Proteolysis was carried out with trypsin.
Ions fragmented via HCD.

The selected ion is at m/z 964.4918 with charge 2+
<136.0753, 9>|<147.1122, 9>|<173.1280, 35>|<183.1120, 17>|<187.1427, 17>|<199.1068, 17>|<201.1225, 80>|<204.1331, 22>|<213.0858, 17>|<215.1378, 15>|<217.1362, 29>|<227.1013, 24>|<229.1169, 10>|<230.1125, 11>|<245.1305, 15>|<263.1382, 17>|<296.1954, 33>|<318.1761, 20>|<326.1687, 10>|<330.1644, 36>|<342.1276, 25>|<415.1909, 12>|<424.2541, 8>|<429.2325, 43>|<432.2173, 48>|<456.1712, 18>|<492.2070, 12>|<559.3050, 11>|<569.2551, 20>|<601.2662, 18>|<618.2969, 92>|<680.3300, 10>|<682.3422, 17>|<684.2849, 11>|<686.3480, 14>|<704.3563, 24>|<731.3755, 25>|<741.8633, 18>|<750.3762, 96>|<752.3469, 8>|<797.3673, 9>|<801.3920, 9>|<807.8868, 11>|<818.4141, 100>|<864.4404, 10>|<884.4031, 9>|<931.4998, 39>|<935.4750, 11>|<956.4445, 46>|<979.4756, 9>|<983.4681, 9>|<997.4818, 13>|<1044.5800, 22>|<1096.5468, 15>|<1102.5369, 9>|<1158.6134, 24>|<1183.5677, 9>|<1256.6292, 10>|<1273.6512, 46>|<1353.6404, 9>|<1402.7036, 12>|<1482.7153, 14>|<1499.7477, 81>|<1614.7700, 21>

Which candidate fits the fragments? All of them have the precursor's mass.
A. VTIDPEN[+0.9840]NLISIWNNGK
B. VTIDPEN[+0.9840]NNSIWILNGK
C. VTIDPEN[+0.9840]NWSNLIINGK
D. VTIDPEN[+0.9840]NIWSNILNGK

Candidate A: VTIDPEN[+0.9840]NLISIWNNGK. b and y ions matched to peaks: 21 for A, 15 for B, 15 for C and 18 for D.

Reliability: 0.90
Competing matches: VTIDPENN[+0.9840]LISIWNNGK (0.10)
Assignments for the leading candidate: y7 818.41; y13(2+) 750.38; y5 618.30; y13 1499.75; b2 201.12; y4 432.22; y11 1273.65; b4 429.23; y8 931.50; internal-TID 330.16; a2 173.13; b3-H2O 296.20; internal-DPE 342.13; y6 731.38; y10 1158.61; internal-PE 227.10; y2 204.13; y9 1044.58; y14 1614.77; y3 318.18; internal-PEN[+0.9840]NL 569.26; y13-NH3(2+) 741.86; y5-NH3 601.27; internal-PEN[+0.9840]N 456.17; internal-DP 213.09; internal-PE-CO 199.11; internal-PEN[+0.9840]NLI 682.34; b2-H2O 183.11; internal-TI-CO 187.14; internal-TI 215.14; y13-NH3 1482.72; b9 997.48; y12 1402.70; y4-NH3 415.19; y14(2+) 807.89; y11-NH3 1256.63; internal-ID 229.12; y15(2+) 864.44; internal-IDP 326.17; b9-H2O 979.48; y7-NH3 801.39; b8 884.40; y1 147.11; b7-H2O 752.35